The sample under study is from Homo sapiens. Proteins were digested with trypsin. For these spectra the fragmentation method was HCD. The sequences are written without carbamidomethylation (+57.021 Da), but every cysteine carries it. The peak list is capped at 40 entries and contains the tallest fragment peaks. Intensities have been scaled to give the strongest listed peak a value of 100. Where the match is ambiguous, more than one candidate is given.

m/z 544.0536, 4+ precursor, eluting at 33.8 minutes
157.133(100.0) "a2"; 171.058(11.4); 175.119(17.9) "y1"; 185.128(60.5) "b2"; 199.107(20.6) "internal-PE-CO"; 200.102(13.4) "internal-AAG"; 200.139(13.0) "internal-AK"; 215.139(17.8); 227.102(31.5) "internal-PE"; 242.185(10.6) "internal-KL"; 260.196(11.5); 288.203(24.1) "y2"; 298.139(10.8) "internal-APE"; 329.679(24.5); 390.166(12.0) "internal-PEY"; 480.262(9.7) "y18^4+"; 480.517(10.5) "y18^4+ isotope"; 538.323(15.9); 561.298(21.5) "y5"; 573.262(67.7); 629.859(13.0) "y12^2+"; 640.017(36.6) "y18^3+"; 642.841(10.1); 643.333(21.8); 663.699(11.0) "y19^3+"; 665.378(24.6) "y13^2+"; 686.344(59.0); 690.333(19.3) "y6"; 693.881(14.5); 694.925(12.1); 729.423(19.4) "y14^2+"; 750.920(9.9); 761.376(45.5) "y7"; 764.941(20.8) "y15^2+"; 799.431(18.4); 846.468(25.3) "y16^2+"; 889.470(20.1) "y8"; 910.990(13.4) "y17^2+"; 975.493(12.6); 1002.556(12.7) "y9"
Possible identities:
1) ALAPEYAKAAGKLKAEGSEIR 0.99
Molecular formula: C96H161N27O30
Monoisotopic mass: 2172.1903 Da
Mass error: -2.3 ppm
Bonds covered: 15 of 20
Source protein: Protein disulfide-isomerase (P4HB, P07237)
Position in protein: 58-78
Neutral mass: 2172.185 Da
Order not fixed by the main ion series: A1-L2, A10-K12, G17-E19